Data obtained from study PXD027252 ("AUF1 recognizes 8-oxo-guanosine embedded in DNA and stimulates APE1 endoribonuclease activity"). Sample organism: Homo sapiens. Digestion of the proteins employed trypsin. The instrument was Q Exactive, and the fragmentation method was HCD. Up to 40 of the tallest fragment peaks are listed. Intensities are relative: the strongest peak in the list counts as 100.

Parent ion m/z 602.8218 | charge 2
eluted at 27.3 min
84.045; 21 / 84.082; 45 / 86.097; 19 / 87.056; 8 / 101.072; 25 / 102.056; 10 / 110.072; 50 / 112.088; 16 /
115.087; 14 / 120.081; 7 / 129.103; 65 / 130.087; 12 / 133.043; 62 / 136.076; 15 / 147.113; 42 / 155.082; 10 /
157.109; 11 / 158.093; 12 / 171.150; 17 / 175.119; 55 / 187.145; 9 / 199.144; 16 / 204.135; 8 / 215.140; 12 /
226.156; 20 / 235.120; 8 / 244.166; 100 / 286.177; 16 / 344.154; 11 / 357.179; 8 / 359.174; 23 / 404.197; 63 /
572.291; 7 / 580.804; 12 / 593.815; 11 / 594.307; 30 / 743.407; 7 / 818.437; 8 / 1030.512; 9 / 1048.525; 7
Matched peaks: 175.119 y1 +R, 818.437 y8, 1048.525 y10 +TE, 743.407 b7, 1030.512 b10 +TGE, 157.109 y1-H2O, 158.093 y1-NH3, 344.154 y3-NH3, 593.815 parent-H2O 2+, 594.307 parent-NH3 2+, 84.045 Imm-E-H2O, 86.097 Imm-L/I, 102.056 Imm-E, 112.088 Imm-R-NH3
Putative peptide: RTELTAATGER
Match confidence: strong, 90%
Formula: C48H85N17O19 | Monoisotopic mass: 1203.6208 Da | Mass error: +6.9 ppm | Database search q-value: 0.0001 | Protein match: Disco-interacting protein 2 homolog B (DIP2B, Q9P265) | Residues: 1443-1453 | Organism: Homo sapiens